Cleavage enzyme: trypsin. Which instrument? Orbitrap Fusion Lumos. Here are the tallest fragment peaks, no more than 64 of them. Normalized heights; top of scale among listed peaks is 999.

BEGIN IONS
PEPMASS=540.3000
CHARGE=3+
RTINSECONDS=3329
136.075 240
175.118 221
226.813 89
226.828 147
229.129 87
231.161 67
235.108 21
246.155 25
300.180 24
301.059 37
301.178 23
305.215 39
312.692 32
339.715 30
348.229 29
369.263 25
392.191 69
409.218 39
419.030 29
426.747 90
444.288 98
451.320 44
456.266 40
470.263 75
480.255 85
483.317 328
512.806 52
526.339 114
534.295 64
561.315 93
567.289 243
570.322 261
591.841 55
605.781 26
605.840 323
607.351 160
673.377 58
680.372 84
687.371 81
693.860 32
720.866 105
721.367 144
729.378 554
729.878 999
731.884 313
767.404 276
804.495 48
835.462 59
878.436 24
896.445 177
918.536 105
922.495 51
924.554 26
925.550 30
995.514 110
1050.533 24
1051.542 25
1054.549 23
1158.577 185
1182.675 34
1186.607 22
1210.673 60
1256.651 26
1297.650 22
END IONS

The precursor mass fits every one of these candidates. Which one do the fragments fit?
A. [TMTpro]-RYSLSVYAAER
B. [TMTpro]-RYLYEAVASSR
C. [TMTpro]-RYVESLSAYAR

C. The counts of b and y ions that match are 6 for A, 5 for B and 18 for C.

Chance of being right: 0.99
What each peak is: immonium Y (136.075); y1 (175.118); y2-NH3 (229.129); b1++ (231.161); internal AY (235.108); y2 (246.155); cleaved tag (305.215); b2++ (312.692); y3-NH3 (392.191); y3 (409.218); b4++ (426.747); b5++ (470.263); y4 (480.255); precursor-H2O+++ (534.295); b7-H2O++ (561.315); y5 (567.289); b7++ (570.322); b8++ (605.840); b2-NH3 (607.351); y6 (680.372); b9++ (687.371); y7 (767.404); b4-NH3 (835.462); y8-H2O (878.436); y8 (896.445); b5-NH3 (922.495); y9 (995.514); y10 (1158.577); a8 (1182.675); b8 (1210.673)